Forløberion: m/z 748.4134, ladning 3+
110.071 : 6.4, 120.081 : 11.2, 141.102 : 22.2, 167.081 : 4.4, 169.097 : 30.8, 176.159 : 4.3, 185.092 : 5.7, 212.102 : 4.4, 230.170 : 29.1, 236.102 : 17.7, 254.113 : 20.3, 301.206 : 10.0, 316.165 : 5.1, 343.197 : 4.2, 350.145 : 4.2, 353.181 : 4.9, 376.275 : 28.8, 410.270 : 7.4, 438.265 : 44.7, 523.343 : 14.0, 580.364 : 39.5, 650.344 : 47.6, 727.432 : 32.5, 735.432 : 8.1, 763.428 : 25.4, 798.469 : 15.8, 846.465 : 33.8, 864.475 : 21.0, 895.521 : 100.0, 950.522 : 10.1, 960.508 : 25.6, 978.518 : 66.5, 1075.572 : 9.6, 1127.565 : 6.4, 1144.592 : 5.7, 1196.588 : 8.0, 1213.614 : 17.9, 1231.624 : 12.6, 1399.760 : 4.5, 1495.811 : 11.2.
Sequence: [TMT6plex]-AHPDLTNPSSVPAFGFK[TMT6plex]
Confidence in the match: firm
Mods: a TMT 6/10/11-plex tag on the N-terminus and a TMT 6/10/11-plex tag on K17 | Calculated mass: 2242.2152 Da | Precursor error: +1.4 ppm | Backbone bonds with an ion: 13 of 16 | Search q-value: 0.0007 | Source protein: Integrin beta (NEMVEDRAFT_v1g80868, A7RGD5) | Position in protein: 172-188
What each peak is: 376.28 y1 | 523.34 y2 | 580.36 y3 | 727.43 y4 | 798.47 y5 | 895.52 y6 | 301.21 b1 | 438.27 b2 | 650.34 b4 | 763.43 b5 | 864.48 b6 | 978.52 b7 | 1075.57 b8 | 846.47 b6-H2O | 960.51 b7-H2O | 1144.59 b9-H2O | 1231.62 b10-H2O | 410.27 a2 | 735.43 a5 | 950.52 a7 | 141.10 int PA-CO | 167.08 int PS-H2O | 169.10 int PA | 185.09 int PS | 212.10 int NP | 316.17 int PAF | 350.15 int HPD | 110.07 imm(H) | 120.08 imm(F) | 230.17 tag ion

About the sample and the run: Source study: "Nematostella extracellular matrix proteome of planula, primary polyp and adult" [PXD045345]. Species of origin: Nematostella vectensis. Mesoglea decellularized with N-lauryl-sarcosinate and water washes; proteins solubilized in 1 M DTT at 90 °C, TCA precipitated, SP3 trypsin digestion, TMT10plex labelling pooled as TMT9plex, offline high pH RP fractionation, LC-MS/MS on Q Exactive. Recorded for this sample: material: decellularized mesoglea (extracellular matrix). Proteins were proteolysed with trypsin. MS used: Q Exactive.